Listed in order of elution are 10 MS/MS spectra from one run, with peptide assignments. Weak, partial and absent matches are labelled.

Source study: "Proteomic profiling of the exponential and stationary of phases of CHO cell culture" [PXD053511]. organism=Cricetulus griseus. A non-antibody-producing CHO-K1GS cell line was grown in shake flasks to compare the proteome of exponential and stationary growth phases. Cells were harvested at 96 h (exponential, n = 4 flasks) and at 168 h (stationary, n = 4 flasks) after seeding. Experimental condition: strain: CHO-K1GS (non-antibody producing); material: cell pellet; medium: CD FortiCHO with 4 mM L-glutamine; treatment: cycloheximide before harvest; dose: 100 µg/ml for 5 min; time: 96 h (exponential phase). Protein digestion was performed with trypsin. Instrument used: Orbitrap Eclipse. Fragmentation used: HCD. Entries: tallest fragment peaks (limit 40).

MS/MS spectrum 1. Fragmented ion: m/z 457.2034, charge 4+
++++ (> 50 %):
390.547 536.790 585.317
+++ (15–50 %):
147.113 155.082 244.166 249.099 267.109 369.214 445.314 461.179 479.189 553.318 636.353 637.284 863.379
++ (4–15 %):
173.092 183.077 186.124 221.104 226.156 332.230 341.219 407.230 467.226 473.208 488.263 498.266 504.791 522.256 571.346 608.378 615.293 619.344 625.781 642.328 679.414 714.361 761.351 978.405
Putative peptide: EHPDPGSKDPEDDYPK
Conf.: 99%
Mods: none; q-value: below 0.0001
Annotation: {"y1": 147.113, "y2-H2O": 226.156, "y2": 244.166, "b2-H2O": 249.099, "b2": 267.109, "y3": 407.230, "b4-H2O": 461.179, "b9-H2O++": 473.208, "b4": 479.189, "y4": 522.256, "y11++": 625.781, "y5": 637.284, "y7": 863.379, "y8": 978.405}
Likely also present: MKETAEAYLGKK/3 at m/z 456.91, with y3 332.230, y4 445.314, y5 608.378, y6 679.414, b7 761.351

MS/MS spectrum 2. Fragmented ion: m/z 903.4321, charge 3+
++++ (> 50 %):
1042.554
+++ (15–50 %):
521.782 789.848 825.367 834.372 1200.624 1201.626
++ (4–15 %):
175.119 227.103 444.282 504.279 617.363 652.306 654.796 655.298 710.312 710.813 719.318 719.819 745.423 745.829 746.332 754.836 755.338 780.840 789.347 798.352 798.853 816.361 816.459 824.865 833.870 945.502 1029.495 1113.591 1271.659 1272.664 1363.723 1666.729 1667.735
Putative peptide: EKEQHPAGSTGGEEASAPEAQLETVR
Conf.: 90%
Mods: none; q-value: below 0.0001
Annotation: {"y1": 175.119, "internal PE": 227.103, "y4": 504.279, "y9++": 521.782, "y5": 617.363, "b5": 652.306, "b13++": 654.796, "b13++ M+1": 655.298, "b14-H2O++": 710.312, "b14-H2O++ M+1": 710.813, "b14++": 719.318, "b14++ M+1": 719.819, "y6": 745.423, "b15-H2O++": 745.829, "b15-H2O++ M+1": 746.332, "b15++": 754.836, "b15++ M+1": 755.338, "b16-H2O++": 789.347, "b16-H2O++ M+1": 789.848, "b16++": 798.352, "b16++ M+1": 798.853, "y7": 816.459, "b17-H2O++": 824.865, "b17-H2O++ M+1": 825.367, "b17++": 833.870, "b17++ M+1": 834.372, "y8": 945.502, "y9": 1042.554, "y10": 1113.591, "y11": 1200.624, "y11 M+1": 1201.626, "y12": 1271.659, "y12 M+1": 1272.664, "b17": 1666.729, "b17 M+1": 1667.735}

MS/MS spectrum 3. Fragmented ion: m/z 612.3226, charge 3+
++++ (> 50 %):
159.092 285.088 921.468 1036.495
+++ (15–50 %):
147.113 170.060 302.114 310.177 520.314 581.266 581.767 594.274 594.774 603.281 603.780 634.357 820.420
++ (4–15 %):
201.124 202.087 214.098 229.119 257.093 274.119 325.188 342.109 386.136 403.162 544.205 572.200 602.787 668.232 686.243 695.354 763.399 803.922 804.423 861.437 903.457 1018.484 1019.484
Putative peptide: LDSLQDTGMNHHLLLK
Conf.: 60%
Annotation: {"y1": 147.113, "a2": 201.124, "b2": 229.119, "y12-NH3++": 695.354, "y14++": 803.922, "y14++ M+1": 804.423, "y15++": 861.437}
Likely also present: WDTGENPIYK/2 at m/z 611.79, with b2 302.114, y2 310.177, b3 403.162, y4 520.314, y5 634.357, y6 763.399, y7 820.420, y8 921.468, y9 1036.495

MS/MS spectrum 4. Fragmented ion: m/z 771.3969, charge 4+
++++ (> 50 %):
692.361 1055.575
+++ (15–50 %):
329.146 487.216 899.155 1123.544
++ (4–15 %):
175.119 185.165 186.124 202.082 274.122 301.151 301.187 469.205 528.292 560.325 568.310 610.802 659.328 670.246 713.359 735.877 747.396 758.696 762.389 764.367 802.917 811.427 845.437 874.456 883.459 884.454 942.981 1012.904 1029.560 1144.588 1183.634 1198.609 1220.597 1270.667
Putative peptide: NVDDRIPVTSTPAKPSSPPPEFSFNTPGK
Conf.: 90%
Mods: none; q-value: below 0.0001; Taxon: Cricetulus griseus
Annotation: {"a2": 186.124, "a3": 301.151, "y3": 301.187, "b3": 329.146, "internal PAKPSS": 568.310, "y11++": 610.802, "y12++": 659.328, "b6": 713.359, "b17-H2O++": 874.456, "b17++": 883.459, "y18++": 942.981, "y10": 1123.544, "b11": 1198.609, "y11": 1220.597}

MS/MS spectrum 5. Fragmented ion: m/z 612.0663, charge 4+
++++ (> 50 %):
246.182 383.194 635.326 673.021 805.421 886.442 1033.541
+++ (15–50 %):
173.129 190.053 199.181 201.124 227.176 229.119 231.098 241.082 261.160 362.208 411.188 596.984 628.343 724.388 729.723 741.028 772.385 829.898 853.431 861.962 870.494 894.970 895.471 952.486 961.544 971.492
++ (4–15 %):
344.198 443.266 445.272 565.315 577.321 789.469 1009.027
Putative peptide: EEGIIDSSDKEIVAEAERLDVK
Conf.: 90%
Mods: none; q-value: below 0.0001
Annotation: {"a2": 231.098, "b2-H2O": 241.082, "y2": 246.182, "b4-H2O": 411.188, "y10++": 565.315, "y16+++": 596.984, "y17+++": 635.326, "y18+++": 673.021, "y20+++": 729.723, "y16++": 894.970, "y16++ M+1": 895.471, "y17++": 952.486, "y18++": 1009.027}
Likely also present: LLSEKLDAIEFTDTIK/3 at m/z 612.67, with b2 227.176, y5 577.321, y6 724.388, y7 853.431, b8 870.494

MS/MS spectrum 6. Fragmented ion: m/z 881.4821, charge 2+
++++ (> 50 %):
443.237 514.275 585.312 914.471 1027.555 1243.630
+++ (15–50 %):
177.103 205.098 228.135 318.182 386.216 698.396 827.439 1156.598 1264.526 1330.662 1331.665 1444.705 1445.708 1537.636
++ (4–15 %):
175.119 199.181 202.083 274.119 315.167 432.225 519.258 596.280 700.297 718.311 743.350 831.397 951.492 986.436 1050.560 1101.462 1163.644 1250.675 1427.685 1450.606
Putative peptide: VIGNQSLVNELTFTAR
Conf.: 90%
Mods: none; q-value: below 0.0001; Taxon: Cricetulus griseus
Annotation: {"y1": 175.119, "y8": 951.492, "y9": 1050.560, "y10": 1163.644, "y11": 1250.675}
Likely also present: GFLNSSELSELAAGPNR/2 at m/z 881.44, with b2 205.098, b3 318.182, y3 386.216, b4 432.225, y4 443.237, y5 514.275, b5 519.258, y6 585.312, y7 698.396, y8 827.439, y9 914.471, y10 1027.555, y11 1156.598, y12 1243.630, y13 1330.662, y14 1444.705

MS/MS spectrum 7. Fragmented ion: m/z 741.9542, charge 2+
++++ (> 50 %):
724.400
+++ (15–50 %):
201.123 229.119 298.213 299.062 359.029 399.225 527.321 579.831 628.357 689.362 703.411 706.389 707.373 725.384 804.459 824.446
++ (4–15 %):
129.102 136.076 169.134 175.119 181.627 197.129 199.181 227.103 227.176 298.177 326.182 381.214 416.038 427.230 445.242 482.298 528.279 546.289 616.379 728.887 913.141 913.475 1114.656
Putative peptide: ILAAPVELALVVM[+15.9949]K
Conf.: 60%
Annotation: {"y1-H2O": 129.102, "a2": 199.181, "b2": 227.176, "b3": 298.213, "y10": 1114.656}

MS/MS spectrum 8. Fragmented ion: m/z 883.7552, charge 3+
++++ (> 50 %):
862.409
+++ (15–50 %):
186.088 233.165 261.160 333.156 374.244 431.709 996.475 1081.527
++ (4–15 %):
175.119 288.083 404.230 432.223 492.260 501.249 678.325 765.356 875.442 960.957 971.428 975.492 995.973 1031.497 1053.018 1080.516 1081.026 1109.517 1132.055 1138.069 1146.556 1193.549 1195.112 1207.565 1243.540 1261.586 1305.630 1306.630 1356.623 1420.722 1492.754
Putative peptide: GQFVPVGGTWVEMDGNLPSGESMVR
Conf.: 90%
Mods: none; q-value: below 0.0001
Annotation: {"y1": 175.119, "b2": 186.088, "b3": 333.156, "a4": 404.230, "y8++": 431.709, "b4": 432.223, "y4": 492.260, "y6": 678.325, "y7": 765.356, "y8": 862.409, "y9": 975.492, "y21++": 1109.517, "y11": 1146.556, "y12": 1261.586}

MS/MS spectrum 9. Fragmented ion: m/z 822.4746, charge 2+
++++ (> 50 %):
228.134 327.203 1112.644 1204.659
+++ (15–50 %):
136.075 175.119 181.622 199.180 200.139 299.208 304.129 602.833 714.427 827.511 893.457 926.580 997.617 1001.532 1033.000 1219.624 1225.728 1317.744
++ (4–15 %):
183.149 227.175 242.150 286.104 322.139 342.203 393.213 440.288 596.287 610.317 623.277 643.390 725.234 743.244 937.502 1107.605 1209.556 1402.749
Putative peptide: NLVLPGIGSFTIIDGK
Conf.: 90%
Mods: none; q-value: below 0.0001
Annotation: {"a2": 200.139, "b2": 228.134, "a3": 299.208, "b3": 327.203, "internal IID": 342.203, "b4": 440.288, "y12++": 602.833, "y9": 937.502, "y11": 1107.605, "y12": 1204.659, "y13": 1317.744}
Likely also present: YSAVLDAVIANAGLLR/2 at m/z 823.47, with y1 175.119, b3 322.139, y6 643.390, y7 714.427, y8 827.511, y9 926.580, y10 997.617, y11 1112.644, y12 1225.728

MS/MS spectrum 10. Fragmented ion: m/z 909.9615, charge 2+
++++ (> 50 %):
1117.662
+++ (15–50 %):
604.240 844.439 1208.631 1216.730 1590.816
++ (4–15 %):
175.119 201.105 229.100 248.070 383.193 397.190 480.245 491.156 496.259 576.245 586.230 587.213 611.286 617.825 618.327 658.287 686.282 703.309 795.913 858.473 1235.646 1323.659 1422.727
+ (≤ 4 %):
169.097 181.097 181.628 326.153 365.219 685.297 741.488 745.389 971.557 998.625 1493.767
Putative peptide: MPPAVDPAEFFVLTER
Conf.: 90%
Mods: none; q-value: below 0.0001
Annotation: {"internal PA": 169.097, "y1": 175.119, "a2": 201.105, "b2": 229.100, "b3": 326.153, "internal PPAV": 365.219, "internal PAVD": 383.193, "b4": 397.190, "internal PPAVD": 480.245, "b5": 496.259, "b6": 611.286, "y14++": 795.913, "y15++": 844.439, "y10": 1208.631, "y11": 1323.659, "y12": 1422.727, "y13": 1493.767, "y14": 1590.816}
Likely also present: SC[+57.0215]ENLVPFSTALQLLK/2 at m/z 910.49, with b2 248.070, b4 491.156, b5 604.240, b6 703.309, y10 1117.662, y11 1216.730